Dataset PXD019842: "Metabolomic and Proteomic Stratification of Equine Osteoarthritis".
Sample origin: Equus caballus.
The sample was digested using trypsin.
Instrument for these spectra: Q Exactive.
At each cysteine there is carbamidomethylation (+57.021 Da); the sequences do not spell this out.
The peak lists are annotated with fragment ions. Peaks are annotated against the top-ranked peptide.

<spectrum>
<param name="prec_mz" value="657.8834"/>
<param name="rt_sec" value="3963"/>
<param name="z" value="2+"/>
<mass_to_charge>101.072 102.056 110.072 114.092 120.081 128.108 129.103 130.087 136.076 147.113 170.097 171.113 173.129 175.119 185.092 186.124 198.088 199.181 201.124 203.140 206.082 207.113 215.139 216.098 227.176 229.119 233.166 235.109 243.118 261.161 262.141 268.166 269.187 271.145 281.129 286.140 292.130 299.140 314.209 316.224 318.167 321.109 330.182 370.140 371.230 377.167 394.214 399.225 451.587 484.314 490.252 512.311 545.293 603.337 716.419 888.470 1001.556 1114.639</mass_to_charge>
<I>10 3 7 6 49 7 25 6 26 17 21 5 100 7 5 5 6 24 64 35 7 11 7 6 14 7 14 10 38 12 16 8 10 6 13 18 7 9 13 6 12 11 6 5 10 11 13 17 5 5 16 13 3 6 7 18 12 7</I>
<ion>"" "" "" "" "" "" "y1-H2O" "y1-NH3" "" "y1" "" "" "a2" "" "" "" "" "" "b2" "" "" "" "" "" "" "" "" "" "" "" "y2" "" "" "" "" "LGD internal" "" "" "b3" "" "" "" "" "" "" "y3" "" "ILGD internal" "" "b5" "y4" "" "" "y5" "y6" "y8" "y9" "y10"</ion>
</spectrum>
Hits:
#1 TVILGDLLIDDK: firm
Mods: none; Formula: C59H103N13O20; Monoisotopic mass: 1313.7442 Da; Error: +6.1 ppm; Intensity explained: 43%; Bond coverage: 10 of 11; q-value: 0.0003; Protein match: Jupiter microtubule associated homolog 1 (NT5C, F7A8Z1); Measured neutral mass: 1313.752 Da